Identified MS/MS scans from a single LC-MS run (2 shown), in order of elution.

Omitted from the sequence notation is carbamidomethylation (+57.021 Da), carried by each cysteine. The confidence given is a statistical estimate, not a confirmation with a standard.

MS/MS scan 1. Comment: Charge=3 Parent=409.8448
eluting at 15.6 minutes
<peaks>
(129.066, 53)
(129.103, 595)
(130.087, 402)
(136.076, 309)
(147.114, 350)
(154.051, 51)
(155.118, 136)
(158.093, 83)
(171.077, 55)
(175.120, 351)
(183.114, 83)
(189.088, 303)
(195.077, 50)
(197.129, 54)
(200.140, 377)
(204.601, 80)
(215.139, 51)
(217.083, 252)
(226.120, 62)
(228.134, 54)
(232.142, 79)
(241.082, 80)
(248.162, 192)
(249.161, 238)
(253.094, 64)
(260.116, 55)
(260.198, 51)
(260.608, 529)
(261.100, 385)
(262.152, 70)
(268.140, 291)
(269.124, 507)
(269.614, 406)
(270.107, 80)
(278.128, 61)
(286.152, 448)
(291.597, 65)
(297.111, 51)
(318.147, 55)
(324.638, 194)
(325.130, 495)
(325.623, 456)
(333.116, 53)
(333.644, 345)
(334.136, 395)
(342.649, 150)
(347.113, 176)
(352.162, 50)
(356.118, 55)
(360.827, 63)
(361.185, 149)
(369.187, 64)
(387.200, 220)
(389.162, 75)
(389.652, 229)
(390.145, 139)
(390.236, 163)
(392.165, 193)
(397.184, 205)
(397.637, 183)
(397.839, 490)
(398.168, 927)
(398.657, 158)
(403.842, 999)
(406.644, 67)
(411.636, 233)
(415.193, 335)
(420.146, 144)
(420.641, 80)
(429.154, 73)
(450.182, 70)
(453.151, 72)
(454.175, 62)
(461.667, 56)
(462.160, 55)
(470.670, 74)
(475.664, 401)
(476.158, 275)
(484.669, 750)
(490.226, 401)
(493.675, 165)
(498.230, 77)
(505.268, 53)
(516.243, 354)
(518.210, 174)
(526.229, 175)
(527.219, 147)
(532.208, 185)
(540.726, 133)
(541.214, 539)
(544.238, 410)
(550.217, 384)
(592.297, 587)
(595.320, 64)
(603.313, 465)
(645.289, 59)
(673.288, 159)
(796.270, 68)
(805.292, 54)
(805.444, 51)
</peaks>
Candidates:
- EREEEEQLK, carrying a calcium ion in place of two protons (+37.947 Da) at an undetermined site, probable
Measured neutral mass: 1226.513 Da
Peak identities:
129.10 y1-H2O
130.09 y1-NH3
147.11 y1
260.20 y2
268.14 b2-H2O
269.12 b2-NH3
269.61 y4-NH3++
278.13 y4++
286.15 b2
333.64 y5-H2O++
334.14 y5-NH3++
342.65 y5++
387.20 a3
397.18 b3-H2O
398.17 b3-NH3
398.66 y6-NH3++
403.84 parent-H2O+++
411.64 b6-H2O++
415.19 b3
420.64 b6++
475.66 b7-H2O++
476.16 b7-NH3++
484.67 b7++
516.24 a4
526.23 b4-H2O
527.22 b4-NH3
532.21 b8-H2O++
541.21 b8++
544.24 b4
645.29 a5
673.29 b5

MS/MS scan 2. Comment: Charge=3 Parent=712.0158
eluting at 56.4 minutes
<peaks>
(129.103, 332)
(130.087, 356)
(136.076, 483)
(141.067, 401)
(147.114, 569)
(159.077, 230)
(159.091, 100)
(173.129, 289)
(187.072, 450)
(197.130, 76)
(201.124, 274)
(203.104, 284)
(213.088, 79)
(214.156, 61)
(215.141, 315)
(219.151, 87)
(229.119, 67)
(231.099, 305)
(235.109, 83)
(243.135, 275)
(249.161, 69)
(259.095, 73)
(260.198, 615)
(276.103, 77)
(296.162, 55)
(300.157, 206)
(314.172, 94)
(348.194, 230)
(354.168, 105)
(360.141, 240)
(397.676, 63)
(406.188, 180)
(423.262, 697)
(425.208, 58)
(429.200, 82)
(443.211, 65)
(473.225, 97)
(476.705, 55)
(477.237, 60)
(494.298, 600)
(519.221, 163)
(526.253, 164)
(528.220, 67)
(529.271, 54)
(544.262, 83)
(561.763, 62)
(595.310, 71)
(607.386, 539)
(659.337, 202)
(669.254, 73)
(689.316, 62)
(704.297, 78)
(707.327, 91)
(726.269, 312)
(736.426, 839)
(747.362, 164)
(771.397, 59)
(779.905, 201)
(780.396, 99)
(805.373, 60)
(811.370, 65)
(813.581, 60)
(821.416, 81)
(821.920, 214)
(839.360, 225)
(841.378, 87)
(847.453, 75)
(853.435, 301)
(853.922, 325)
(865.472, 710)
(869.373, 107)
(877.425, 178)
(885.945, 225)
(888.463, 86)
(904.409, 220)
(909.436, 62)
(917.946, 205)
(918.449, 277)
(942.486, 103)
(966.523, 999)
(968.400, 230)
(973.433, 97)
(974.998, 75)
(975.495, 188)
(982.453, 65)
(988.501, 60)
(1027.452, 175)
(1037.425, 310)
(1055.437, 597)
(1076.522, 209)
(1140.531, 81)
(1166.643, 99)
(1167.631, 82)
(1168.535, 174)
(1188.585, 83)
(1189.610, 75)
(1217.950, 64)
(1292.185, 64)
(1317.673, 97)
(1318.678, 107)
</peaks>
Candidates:
- ADLEM[Oxidation]QIESLTEELAYLK with a sodium ion in place of a proton (+21.982 Da) (unlocalised), probable
Measured neutral mass: 2133.026 Da
Peak identities:
129.10 y1-H2O
130.09 y1-NH3
136.08 imm Y
147.11 y1
159.08 a2
173.13 int SL-CO
187.07 b2
197.13 int LT-H2O
201.12 int SL
203.10 int TE-CO
213.09 int TE-H2O
215.14 int LT
229.12 int DL
231.10 int TE
235.11 int AY
243.14 int LE
259.10 int EE
260.20 y2
276.10 int M[Oxidation]Q
296.16 int ELA-H2O
300.16 b3
314.17 int ELA
348.19 int LAY
360.14 int TEE
423.26 y3
429.20 b4
473.23 int LTEE
477.24 int ELAY
494.30 y4
607.39 y5
659.34 y11++
704.30 b6
736.43 y6
771.40 y13-NH3++
779.91 y13++
847.45 y7-H2O
853.44 y14++
865.47 y7
885.95 y15-CH4SO++
904.41 b8-CH4SO
909.44 y15-NH3++
917.95 y15++
918.45 y15++ isotope
966.52 y8
968.40 b8
1037.43 b9-H2O
1055.44 b9
1140.53 a10
1166.64 y10
1168.54 b10
1317.67 y11
1318.68 y11 isotope

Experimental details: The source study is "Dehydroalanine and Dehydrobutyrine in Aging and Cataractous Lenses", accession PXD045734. Sample organism: Homo sapiens. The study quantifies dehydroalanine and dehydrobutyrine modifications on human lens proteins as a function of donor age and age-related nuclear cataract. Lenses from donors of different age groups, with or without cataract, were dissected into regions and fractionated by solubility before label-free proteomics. Protein digestion was performed with trypsin. MS instrument: Q Exactive | fragmentation: HCD.